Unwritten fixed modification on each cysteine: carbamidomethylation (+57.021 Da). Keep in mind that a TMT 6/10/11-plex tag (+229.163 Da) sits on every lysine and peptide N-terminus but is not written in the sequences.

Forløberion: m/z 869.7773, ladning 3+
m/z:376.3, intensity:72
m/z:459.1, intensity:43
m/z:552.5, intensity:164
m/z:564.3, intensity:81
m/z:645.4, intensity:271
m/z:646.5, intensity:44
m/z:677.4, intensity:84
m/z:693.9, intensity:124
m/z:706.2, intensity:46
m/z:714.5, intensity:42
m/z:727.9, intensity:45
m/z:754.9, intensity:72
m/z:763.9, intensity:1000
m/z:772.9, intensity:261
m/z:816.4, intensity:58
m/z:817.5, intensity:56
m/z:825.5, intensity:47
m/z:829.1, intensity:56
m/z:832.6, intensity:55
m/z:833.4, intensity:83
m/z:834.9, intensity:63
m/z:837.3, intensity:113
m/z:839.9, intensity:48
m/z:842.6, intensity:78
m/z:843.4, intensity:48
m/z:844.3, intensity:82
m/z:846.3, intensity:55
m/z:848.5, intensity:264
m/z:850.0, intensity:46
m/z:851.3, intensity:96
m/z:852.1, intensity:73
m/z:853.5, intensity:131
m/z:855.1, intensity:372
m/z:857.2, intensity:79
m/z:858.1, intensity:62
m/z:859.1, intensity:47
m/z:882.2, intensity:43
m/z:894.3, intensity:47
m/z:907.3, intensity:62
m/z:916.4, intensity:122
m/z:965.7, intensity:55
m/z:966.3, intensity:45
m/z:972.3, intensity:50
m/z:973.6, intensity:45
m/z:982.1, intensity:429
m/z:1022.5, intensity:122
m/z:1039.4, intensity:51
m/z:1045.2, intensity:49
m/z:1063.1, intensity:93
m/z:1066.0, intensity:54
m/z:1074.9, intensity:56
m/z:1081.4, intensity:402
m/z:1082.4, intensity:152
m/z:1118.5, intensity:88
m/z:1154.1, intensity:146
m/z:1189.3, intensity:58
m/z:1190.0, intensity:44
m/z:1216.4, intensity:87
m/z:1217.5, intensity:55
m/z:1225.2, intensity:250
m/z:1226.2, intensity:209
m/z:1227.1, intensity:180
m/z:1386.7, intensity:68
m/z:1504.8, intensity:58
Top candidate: AASADSTTEGTPADGFTVLSTK plus a sodium ion in place of a proton (+21.982 Da), site not determined - probable
Organism: Homo sapiens
Assignments: y1 at 376.3; y3 at 564.3; b5 or y10^2 at 645.4; y4 at 677.4; y11^2 at 693.9; b6-H2O at 714.5; b14-H2O^2 at 754.9; b14^2 at 763.9; y13^2 at 772.9; b7 at 833.4; y14^2 at 837.3; b17-H2O^2 at 907.3; b17^2 or b8-H2O at 916.4; y17^2 at 982.1; b19^2 at 1022.5; y19^2 at 1074.9; y8 at 1081.4; y8 iso1 at 1082.4; y20^2 at 1118.5; y21^2 at 1154.1; y11 at 1386.7

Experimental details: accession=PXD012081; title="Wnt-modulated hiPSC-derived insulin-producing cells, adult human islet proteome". Sample source (organism): Homo sapiens. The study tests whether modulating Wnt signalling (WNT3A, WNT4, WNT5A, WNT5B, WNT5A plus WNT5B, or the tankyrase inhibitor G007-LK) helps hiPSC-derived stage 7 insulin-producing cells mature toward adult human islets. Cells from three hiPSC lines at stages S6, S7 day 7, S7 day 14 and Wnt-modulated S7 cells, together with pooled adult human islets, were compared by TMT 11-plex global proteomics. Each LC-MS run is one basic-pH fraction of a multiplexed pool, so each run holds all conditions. Recorded for this sample: run type: fraction series; material: hiPSC-derived pancreatic endocrine cells and adult pancreatic islets (mixed in TMT pool); extract: basic pH reversed-phase peptide fraction. The protease here was trypsin. Instrument: Orbitrap Fusion; fragmentation: CID. Low-resolution MS/MS; allow 0.5 m/z on fragment masses.